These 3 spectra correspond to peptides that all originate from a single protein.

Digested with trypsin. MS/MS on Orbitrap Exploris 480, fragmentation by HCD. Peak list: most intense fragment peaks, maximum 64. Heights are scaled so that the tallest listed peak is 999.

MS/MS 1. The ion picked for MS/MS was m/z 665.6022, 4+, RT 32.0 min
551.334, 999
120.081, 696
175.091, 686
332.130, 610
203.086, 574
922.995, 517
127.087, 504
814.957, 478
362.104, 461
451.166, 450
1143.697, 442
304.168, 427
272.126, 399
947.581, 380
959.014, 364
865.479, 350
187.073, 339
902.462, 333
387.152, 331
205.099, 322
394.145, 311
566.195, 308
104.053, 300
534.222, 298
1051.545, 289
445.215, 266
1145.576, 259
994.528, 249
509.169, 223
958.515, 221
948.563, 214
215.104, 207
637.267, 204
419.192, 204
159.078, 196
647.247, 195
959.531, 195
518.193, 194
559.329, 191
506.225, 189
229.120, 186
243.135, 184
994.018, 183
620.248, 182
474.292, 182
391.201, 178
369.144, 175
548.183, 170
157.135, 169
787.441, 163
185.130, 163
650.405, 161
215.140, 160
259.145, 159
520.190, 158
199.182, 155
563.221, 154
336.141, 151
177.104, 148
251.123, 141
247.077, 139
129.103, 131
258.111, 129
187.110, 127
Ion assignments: 104.053 (imm. M), 129.103 (y1-H2O), 175.091 (a2), 203.086 (b2), 258.111 (int. DAA), 332.130 (b3), 445.215 (b4), 474.292 (y9^2), 551.334 (y5), 650.405 (y6), 814.957 (y16^2), 865.479 (y17^2), 922.995 (y18^2), 947.581 (y9), 958.515 (y19^2), 959.014 (y19^2 M+1), 1051.545 (y21^2), 1143.697 (y11)
Putative IDs: {"AMELLDAAN[Deamidated]TGAYGHPVPTVVPLGHK": "95%"}

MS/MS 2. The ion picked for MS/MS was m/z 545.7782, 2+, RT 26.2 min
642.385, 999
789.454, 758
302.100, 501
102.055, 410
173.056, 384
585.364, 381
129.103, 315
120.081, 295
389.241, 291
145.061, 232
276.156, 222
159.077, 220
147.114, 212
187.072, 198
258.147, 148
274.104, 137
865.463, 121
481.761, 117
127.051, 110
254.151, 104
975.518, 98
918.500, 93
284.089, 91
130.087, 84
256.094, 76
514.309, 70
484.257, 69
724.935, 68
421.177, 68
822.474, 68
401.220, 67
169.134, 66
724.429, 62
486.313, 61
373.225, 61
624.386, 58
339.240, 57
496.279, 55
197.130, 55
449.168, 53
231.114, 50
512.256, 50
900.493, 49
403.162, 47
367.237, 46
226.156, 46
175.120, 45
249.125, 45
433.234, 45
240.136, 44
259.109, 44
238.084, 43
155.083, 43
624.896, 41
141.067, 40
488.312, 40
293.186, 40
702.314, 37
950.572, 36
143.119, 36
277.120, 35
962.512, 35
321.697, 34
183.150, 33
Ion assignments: 102.055 (imm. E), 120.081 (imm. F), 129.103 (y1-H2O), 130.087 (y1-NH3), 145.061 (a2), 147.114 (y1), 155.083 (int. GP), 159.077 (int. GE-CO), 169.134 (int. PV-CO), 173.056 (b2), 187.072 (int. GE), 197.130 (int. PV), 249.125 (int. EF-CO), 254.151 (int. GPV), 258.147 (y2-H2O), 259.109 (int. EF-H2O), 274.104 (a3), 276.156 (y2), 277.120 (int. EF), 284.089 (b3-H2O), 293.186 (y5^2), 302.100 (b3), 321.697 (y6^2), 367.237 (int. GPVI), 389.241 (y3), 401.220 (int. FGPV), 421.177 (a4), 449.168 (b4), 488.312 (y4), 585.364 (y5), 642.385 (y6), 702.314 (b7), 789.454 (y7), 900.493 (y8-H2O), 918.500 (y8), 975.518 (y9)
Putative IDs: {"N[Deamidated]GEFGPVIEK": "99%"}

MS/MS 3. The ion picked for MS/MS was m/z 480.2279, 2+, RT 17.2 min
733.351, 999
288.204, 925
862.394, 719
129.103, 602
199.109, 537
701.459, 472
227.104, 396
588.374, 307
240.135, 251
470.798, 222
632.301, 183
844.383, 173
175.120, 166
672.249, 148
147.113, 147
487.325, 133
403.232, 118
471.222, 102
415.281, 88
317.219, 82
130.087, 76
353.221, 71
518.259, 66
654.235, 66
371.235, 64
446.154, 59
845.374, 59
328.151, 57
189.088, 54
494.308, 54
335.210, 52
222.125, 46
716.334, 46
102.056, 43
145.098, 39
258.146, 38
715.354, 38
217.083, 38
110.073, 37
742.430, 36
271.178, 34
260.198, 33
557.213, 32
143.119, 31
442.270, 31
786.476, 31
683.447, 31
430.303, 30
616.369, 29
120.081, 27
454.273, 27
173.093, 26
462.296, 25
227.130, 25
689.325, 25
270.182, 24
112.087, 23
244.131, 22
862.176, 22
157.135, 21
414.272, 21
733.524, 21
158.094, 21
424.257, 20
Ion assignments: 102.056 (imm. E), 112.087 (imm. R-NH3), 158.094 (y1-NH3), 175.120 (y1), 199.109 (a2), 227.104 (b2), 271.178 (y2-NH3), 288.204 (y2), 328.151 (b3), 403.232 (y3), 446.154 (int. TNDD), 471.222 (precursor-H2O^2), 518.259 (y4), 632.301 (y5), 654.235 (b6-H2O), 672.249 (b6), 733.351 (y6), 844.383 (y7-H2O), 845.374 (y7-NH3), 862.394 (y7)
Putative IDs: {"PETNDDIR": "99%"}

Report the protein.
Hydroxylamine reductase (hcp, A0A4P6I3Q1, Solidesulfovibrio carbinolicus).

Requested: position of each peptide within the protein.
PETNDDIR (132-139), AMELLDAANTGAYGHPVPTVVPLGHK (204-229), NGEFGPVIEK (335-344).

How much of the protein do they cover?
The peptides cover 44 of the 538 residues, i.e. 8%.